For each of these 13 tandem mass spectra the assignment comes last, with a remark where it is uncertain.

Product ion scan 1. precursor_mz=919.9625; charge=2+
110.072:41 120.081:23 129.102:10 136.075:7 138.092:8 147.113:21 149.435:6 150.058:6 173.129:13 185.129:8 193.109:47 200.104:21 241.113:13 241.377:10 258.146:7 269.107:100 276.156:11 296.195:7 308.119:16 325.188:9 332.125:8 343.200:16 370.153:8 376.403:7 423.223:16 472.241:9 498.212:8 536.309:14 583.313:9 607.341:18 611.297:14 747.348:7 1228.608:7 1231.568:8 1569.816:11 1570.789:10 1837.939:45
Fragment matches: 147.11 is y1; 276.16 is y2; 423.22 is y3; 536.31 is y4; 607.34 is y5; 1569.82 is y14; 269.11 is b2; 370.15 is b3; 498.21 is b4; 611.30 is b5; 1231.57 is b11; 129.10 is y1-H2O; 258.15 is y2-H2O; 241.11 is a2; 185.13 is internal AL; 325.19 is internal TQI-H2O; 343.20 is internal TQI; 472.24 is internal QITE; 110.07 is H immonium; 120.08 is F immonium
Match: HMTQITEATFAALFEK as its M+1 isotope, probability 99%
Calculated monoisotopic mass: 1836.9080 Da
Source protein: Surfactin synthase subunit 2 (srfAB, Q04747)

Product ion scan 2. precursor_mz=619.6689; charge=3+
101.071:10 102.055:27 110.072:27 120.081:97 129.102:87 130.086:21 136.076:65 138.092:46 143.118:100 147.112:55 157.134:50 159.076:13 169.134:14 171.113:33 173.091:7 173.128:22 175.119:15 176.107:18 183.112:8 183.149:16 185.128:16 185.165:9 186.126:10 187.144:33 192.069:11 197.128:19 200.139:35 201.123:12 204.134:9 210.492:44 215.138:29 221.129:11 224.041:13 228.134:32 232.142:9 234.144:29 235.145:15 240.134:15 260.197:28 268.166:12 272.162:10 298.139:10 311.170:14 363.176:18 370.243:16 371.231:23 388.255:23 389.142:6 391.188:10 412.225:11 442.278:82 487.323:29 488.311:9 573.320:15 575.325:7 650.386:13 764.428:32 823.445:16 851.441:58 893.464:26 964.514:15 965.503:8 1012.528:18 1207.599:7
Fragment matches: 147.11 is y1; 260.20 is y2; 388.26 is y3; 487.32 is y4; 650.39 is y5; 764.43 is y6; 893.46 is y7; 851.44 is b8; 964.51 is b9; 1207.60 is b11; 129.10 is y1-H2O; 130.09 is y1-NH3; 370.24 is y3-H2O; 371.23 is y3-NH3; 221.13 is a2; 823.45 is a8; 101.07 is Q immonium; 102.06 is E immonium; 110.07 is H immonium; 120.08 is F immonium; 136.08 is Y immonium
Match: FTLVHN(-nh3)GVIENYVQLK, probability 65%

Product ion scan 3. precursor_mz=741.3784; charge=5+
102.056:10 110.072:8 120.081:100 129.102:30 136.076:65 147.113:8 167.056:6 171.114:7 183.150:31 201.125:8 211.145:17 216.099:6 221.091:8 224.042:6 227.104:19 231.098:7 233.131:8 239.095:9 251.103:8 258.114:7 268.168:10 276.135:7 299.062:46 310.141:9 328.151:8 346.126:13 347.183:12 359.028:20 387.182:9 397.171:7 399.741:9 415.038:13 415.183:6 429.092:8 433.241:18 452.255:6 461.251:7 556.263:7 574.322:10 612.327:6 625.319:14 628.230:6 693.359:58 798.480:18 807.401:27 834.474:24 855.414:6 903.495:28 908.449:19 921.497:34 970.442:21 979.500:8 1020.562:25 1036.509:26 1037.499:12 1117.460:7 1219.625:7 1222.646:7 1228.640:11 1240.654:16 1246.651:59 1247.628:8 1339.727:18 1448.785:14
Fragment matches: 147.11 is y1; 433.24 is y4; 693.36 is y6; 347.18 is y6^2; 807.40 is y7; 908.45 is y8; 1036.51 is y10; 1246.65 is y12; 921.50 is b9; 461.25 is b9^2; 1020.56 is b10; 1240.65 is b12; 1339.73 is b13; 129.10 is y1-H2O; 903.50 is b9-H2O; 452.26 is b9-H2O^2; 1222.65 is b12-H2O; 612.33 is b12-NH3^2; 1219.63 is b23-H2O^2; 171.11 is internal LG; 183.15 is internal PI-CO; 201.13 is internal TV; 211.15 is internal PI; 216.10 is internal TN; 221.09 is internal YG; 227.10 is internal PE; 231.10 is internal ET; 268.17 is internal PLG; 310.14 is internal PET-H2O; 328.15 is internal PET; 346.13 is internal TED; 415.18 is internal PETS; 556.26 is internal PITED; 625.32 is internal PETSPI; 102.06 is E immonium; 120.08 is F immonium; 136.08 is Y immonium
Match: KIVFSSSATVYGVPETSPITEDFPLGATNPYGQTK as its M+1 isotope, probability 90%
Calculated monoisotopic mass: 3700.8512 Da
Source protein: UDP-glucose 4-epimerase (galE, P55180)

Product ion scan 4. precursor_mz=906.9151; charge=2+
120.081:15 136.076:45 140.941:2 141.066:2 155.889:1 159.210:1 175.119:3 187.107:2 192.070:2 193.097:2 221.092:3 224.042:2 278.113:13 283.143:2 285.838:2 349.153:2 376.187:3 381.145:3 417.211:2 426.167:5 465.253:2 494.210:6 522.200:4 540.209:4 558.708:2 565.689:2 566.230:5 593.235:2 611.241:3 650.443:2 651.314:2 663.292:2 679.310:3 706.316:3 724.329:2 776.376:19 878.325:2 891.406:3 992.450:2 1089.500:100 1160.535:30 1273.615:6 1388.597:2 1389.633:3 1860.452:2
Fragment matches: 175.12 is y1; 663.29 is y5; 776.38 is y6; 891.41 is y7; 992.45 is y8; 1089.50 is y9; 1160.54 is y10; 1273.62 is y11; 278.11 is b3; 540.21 is b5; 724.33 is b7; 522.20 is b5-H2O; 706.32 is b7-H2O; 193.10 is internal GY-CO; 221.09 is internal GY; 376.19 is internal FDL; 426.17 is internal YFD; 120.08 is F immonium; 136.08 is Y immonium
Match: GGYFDLAPTDLGE[+14.0157]NC[+71.0371]R, probability 40%

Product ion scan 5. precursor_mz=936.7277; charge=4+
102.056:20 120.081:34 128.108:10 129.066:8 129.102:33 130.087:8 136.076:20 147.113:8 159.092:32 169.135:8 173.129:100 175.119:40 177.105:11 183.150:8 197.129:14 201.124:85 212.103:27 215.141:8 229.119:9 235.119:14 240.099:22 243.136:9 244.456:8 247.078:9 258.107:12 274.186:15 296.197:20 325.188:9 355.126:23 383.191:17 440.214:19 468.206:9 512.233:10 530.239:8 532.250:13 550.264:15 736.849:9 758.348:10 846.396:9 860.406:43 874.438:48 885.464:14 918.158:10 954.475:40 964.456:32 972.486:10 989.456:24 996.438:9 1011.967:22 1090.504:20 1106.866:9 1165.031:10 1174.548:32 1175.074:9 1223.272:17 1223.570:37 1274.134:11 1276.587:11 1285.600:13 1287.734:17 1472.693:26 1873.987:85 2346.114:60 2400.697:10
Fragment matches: none
Match: not identified

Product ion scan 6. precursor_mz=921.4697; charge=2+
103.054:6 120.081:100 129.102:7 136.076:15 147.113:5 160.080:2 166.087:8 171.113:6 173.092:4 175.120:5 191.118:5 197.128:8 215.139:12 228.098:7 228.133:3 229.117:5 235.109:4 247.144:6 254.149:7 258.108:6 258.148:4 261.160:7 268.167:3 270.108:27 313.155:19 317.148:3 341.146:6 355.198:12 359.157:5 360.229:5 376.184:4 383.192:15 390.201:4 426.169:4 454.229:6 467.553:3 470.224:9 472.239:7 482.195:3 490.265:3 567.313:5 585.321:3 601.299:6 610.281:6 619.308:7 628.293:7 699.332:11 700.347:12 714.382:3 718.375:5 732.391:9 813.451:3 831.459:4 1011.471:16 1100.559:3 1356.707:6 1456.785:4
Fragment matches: 166.09 is y1; 313.16 is y2; 1011.47 is y10; 215.14 is b2; 472.24 is b5; 585.32 is b6; 732.39 is b7; 831.46 is b8; 1100.56 is b11; 197.13 is b2-H2O; 268.17 is b3-H2O; 454.23 is b5-H2O; 567.31 is b6-H2O; 714.38 is b7-H2O; 813.45 is b8-H2O; 173.09 is internal TA; 229.12 is internal DI; 247.14 is internal FV; 254.15 is internal VPG; 258.11 is internal AAD; 261.16 is internal IF; 270.11 is internal PGD; 317.15 is internal SSAA; 359.16 is internal TAAD; 360.23 is internal IFV; 376.18 is internal DIF; 383.19 is internal PGDI; 470.22 is internal PGDIS; 120.08 is F immonium
Match: LTAADIFVPGDISSAAFF, probability 90%
Calculated monoisotopic mass: 1840.9247 Da
Source protein: 3-phosphoshikimate 1-carboxyvinyltransferase (aroA, P20691)
Peptide ends: one end was not made by the enzyme

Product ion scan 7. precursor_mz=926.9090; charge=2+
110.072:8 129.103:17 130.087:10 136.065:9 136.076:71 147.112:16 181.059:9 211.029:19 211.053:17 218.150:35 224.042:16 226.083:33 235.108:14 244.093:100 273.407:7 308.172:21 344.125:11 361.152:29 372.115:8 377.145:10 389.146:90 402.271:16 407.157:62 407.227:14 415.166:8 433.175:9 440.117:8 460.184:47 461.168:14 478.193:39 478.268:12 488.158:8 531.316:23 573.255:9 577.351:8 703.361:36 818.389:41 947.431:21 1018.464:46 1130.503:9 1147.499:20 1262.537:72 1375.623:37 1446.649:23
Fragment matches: 147.11 is y1; 218.15 is y2; 402.27 is y4; 531.32 is y5; 703.36 is y7; 818.39 is y8; 947.43 is y9; 1018.46 is y10; 1147.50 is y11; 1262.54 is y12; 1375.62 is y13; 1446.65 is y14; 244.09 is b2; 407.16 is b3; 478.19 is b4; 129.10 is y1-H2O; 130.09 is y1-NH3; 226.08 is b2-H2O; 389.15 is b3-H2O; 460.18 is b4-H2O; 461.17 is b4-NH3; 235.11 is internal YA; 136.08 is Y immonium
Match: ENYAIDEAEN(deam)GDEAIAK, probability 99%
Calculated monoisotopic mass: 1851.8010 Da
Source protein: Transcriptional regulatory protein ResD (resD, P35163)

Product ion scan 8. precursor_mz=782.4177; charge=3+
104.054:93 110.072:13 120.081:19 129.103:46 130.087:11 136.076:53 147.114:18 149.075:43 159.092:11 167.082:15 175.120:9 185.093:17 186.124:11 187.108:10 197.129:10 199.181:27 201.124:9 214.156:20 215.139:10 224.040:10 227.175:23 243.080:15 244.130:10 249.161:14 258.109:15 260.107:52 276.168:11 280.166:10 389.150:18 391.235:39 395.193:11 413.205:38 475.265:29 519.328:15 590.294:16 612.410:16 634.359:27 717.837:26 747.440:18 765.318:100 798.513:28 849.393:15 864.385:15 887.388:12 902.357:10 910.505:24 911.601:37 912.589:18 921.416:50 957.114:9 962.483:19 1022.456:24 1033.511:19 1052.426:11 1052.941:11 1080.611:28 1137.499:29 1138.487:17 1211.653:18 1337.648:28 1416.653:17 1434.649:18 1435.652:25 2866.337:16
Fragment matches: 175.12 is y1; 276.17 is y2; 765.32 is y6; 864.39 is y7; 921.42 is y8; 1022.46 is y9; 1137.50 is y10; 1434.65 is y13; 717.84 is y13^2; 186.12 is b2; 612.41 is b6; 798.51 is b8; 911.60 is b9; 1416.65 is y13-H2O; 389.15 is internal VC[+71.0371]D; 413.21 is internal PSID; 1435.65 is y13 iso1
Match: GKVTIISVIPSIDTGVC[+71.0371]DAQ[+0.9840]TR, probability 30%

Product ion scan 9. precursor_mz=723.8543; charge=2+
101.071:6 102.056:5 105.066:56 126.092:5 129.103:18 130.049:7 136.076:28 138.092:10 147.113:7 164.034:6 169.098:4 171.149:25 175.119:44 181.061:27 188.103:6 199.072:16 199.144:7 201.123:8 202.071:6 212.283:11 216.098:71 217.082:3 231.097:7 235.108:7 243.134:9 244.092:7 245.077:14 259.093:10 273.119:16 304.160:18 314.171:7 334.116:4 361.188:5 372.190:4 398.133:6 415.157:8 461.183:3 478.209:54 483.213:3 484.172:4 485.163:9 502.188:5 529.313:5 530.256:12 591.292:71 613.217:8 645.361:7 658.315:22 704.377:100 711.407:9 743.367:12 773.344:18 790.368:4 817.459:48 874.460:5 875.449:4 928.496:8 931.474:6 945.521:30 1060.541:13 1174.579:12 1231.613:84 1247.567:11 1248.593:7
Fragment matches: 175.12 is y1; 304.16 is y2; 478.21 is y3; 591.29 is y4; 704.38 is y5; 817.46 is y6; 945.52 is y7; 1060.54 is y8; 1174.58 is y9; 1231.61 is y10; 216.10 is b2; 273.12 is b3; 502.19 is b5; 461.18 is y3-NH3; 928.50 is y7-NH3; 199.07 is b2-NH3; 484.17 is b5-H2O; 485.16 is b5-NH3; 613.22 is b6-NH3; 188.10 is a2; 244.09 is internal DQ; 415.16 is internal QGND; 101.07 is Q immonium; 102.06 is E immonium
Match: SQGNDQIILC[+71.0371]ER, probability 90%
Source protein: Protein AroA(G) (aroA, P39912)

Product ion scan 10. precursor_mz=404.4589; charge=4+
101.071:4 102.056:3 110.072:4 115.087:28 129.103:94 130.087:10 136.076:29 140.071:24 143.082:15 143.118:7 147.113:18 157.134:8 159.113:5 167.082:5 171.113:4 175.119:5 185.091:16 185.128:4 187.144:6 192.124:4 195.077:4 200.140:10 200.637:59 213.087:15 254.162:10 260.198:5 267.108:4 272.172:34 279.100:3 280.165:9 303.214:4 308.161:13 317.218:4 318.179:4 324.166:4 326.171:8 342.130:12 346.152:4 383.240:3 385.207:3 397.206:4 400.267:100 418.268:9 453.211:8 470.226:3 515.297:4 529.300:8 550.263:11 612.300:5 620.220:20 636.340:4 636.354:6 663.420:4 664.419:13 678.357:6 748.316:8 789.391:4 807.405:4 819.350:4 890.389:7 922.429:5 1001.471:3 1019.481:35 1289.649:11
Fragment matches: 147.11 is y1; 303.21 is y2; 400.27 is y3; 200.64 is y3^2; 515.30 is y4; 678.36 is y5; 807.41 is y6; 922.43 is y7; 1019.48 is y8; 1289.65 is y11; 213.09 is b2; 326.17 is b3; 397.21 is b4; 129.10 is y1-H2O; 130.09 is y1-NH3; 383.24 is y3-NH3; 192.12 is y3-NH3^2; 789.39 is y6-H2O; 1001.47 is y8-H2O; 195.08 is b2-H2O; 308.16 is b3-H2O; 102.06 is a1; 185.09 is a2; 115.09 is internal AA-CO; 143.08 is internal AA; 157.13 is internal LA-CO; 185.13 is internal LA; 200.14 is internal AK; 254.16 is internal PR; 279.10 is internal YD; 342.13 is internal PDE; 470.23 is internal KPDE; 620.22 is internal PDEYD; 136.08 is Y immonium
Match: ET(-h2o)LAAKPDEYDPRK, probability 80%; or E(-h2o)TLAAKPDEYDPRK, probability 10%
Positional isomers that this scan does not fully resolve.
Source protein: Probable fructose-bisphosphate aldolase (fbaA, P13243)

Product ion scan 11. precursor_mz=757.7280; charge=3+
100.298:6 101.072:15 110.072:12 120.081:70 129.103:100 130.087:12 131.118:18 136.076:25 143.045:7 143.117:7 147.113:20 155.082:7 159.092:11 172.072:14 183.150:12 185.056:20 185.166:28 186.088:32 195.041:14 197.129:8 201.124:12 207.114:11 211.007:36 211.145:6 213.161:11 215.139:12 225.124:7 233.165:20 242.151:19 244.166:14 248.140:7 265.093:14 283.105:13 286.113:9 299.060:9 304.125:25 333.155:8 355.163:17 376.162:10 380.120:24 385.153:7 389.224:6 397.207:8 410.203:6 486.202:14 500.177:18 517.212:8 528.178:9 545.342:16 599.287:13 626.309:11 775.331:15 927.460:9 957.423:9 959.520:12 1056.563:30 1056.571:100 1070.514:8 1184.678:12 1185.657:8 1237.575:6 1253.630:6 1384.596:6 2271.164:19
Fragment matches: 545.34 is y5; 959.52 is y9; 1056.57 is y10; 355.16 is b3; 486.20 is b4; 599.29 is b5; 957.42 is b8-NH3; 376.16 is internal NNF; 397.21 is internal PGLE; 120.08 is F immonium
Match: KN(-nh3)EMINNFIKPGLEDLAVSR, probability 35%

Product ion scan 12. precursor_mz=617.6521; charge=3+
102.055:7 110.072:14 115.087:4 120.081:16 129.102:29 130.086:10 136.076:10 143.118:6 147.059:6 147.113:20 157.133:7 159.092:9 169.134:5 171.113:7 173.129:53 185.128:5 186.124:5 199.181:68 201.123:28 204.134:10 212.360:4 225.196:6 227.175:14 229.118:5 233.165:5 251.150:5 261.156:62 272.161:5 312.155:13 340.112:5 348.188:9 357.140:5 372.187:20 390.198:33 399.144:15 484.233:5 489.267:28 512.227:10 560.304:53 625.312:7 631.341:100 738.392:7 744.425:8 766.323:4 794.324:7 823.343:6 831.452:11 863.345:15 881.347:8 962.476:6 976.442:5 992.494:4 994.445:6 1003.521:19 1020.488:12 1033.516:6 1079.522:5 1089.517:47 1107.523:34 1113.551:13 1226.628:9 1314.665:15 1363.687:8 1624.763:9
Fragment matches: 147.11 is y1; 204.13 is y2; 261.16 is y3; 390.20 is y4; 489.27 is y5; 560.30 is y6; 631.34 is y7; 744.43 is y8; 831.45 is y9; 1113.55 is y13; 1226.63 is y14; 1363.69 is y15; 1624.76 is y17; 227.18 is b2; 625.31 is b5; 738.39 is b6; 1020.49 is b10; 1107.52 is b11; 129.10 is y1-H2O; 130.09 is y1-NH3; 186.12 is y2-H2O; 372.19 is y4-H2O; 1089.52 is b11-H2O; 199.18 is a2; 992.49 is a10; 1079.52 is a11; 143.12 is internal LG-CO; 157.13 is internal IA-CO; 171.11 is internal LG; 173.13 is internal IS-CO; 185.13 is internal IA; 201.12 is internal IS; 229.12 is internal VE; 251.15 is internal HL; 272.16 is internal ASI; 399.14 is internal SC[+71.0371]H; 512.23 is internal ISC[+71.0371]H; 102.06 is E immonium; 110.07 is H immonium
Match: LISC[+71.0371]HLGN[-17.0265]GASIAAVEGGK, probability 35%

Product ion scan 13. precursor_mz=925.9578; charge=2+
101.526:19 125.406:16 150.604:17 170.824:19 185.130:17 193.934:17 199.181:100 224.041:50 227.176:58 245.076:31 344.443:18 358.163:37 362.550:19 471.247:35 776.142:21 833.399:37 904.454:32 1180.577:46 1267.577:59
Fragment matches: none
Match: no reliable match

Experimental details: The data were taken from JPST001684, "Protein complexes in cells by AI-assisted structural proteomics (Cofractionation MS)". Species of origin: Bacillus subtilis subsp. subtilis str. 168. Cleaved with trypsin. The measurements were made on Q Exactive.